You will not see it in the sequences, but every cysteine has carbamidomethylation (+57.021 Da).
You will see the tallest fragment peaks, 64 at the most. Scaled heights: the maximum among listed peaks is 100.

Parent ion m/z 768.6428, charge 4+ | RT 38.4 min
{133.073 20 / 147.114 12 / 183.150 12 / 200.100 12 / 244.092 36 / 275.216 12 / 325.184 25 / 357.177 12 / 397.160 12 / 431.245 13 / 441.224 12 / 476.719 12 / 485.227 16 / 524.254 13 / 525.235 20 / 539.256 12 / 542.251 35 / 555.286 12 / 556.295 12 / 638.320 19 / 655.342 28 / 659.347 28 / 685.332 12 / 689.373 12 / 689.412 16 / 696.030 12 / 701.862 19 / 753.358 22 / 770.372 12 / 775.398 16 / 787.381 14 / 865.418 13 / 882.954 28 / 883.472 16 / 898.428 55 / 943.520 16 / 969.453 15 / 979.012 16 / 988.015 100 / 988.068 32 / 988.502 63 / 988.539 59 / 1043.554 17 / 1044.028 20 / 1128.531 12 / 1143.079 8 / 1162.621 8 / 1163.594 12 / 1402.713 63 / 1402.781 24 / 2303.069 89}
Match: QAVDQLDQAQPLNTFPELMKDWLDKK
Confidence in the match: 0.90
Modifications: none
Elemental formula: C137H215N35O43S
Monoisotopic mass: 3070.5434 Da
Matched intensity: 48%
Bond coverage: 11 of 25
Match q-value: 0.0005
Observed mass: 3070.542 Da
Residues the ladder does not order: Q1-A2, V3-Q5, P11-L12, N13-T14, P16-K25
Peak labels: 147.114 y(1), 1402.713 y(11), 701.862 y(11)++, 775.398 y(12)++, 882.954 y(14)++, 988.015 y(16)++, 200.100 b(2), 542.251 b(5), 655.342 b(6), 770.372 b(7), 898.428 b(8), 969.453 b(9), 787.381 y(6)-NH3, 979.012 y(16)-H2O++, 1043.554 y(17)-NH3++, 1143.079 y(19)-NH3++, 524.254 b(5)-H2O, 525.235 b(5)-NH3, 638.320 b(6)-NH3, 244.092 internal DQ, 325.184 internal PLN

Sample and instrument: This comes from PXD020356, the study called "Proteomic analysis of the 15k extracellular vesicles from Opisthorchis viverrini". Sample source (organism): Opisthorchis viverrini. Recorded for this sample: material: extracellular vesicles pelleting at 15,000 g (microvesicles); extract: EV cargo (luminal) proteins. enzyme=trypsin. Mass spectrometer: TripleTOF 6600.